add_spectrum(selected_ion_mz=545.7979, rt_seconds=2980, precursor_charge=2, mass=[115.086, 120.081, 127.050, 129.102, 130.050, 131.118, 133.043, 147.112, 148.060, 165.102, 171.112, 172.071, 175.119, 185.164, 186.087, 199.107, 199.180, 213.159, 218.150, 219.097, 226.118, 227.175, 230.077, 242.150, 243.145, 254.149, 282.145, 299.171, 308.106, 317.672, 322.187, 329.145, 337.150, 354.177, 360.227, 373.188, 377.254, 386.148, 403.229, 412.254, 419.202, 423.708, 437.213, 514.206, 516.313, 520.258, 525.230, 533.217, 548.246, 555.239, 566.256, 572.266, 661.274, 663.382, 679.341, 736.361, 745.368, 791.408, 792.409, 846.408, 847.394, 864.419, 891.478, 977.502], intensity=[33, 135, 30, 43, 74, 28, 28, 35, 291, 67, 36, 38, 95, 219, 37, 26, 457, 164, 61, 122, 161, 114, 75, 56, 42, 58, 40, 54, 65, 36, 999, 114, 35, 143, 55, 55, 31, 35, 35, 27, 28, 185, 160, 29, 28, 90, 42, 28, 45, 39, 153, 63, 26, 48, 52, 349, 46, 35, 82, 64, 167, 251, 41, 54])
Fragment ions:
120.08 Imm-F
171.11 internal GI
175.12 y1
186.09 internal QG
199.18 a2
227.18 b2
242.15 internal LQ
299.17 internal LQG
322.19 y2
412.25 b4
419.20 y3-H2O
423.71 y7-H2O^2
437.21 y3
548.25 y4-H2O
566.26 y4
679.34 y5
736.36 y6
846.41 y7-H2O
847.39 y7-NH3
864.42 y7
977.50 y8
What it could be:
- LLQGIEN(+0.98)FR | near certain
Molecular formula: C49H79N13O15
Calculated monoisotopic mass: 1089.5819 Da
Precursor error: -0.6 ppm
Intensity explained: 55%
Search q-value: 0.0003

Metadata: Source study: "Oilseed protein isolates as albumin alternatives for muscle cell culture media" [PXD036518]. Conditions of this sample: organism: Glycine max; material: soybean protein isolate; extract: alkaline extraction, acid precipitation, soluble at pH 7.2, ultrafiltration 3 kDa. The proteins underwent trypsin digestion. Spectra were recorded on Orbitrap Exploris 480 using HCD fragmentation.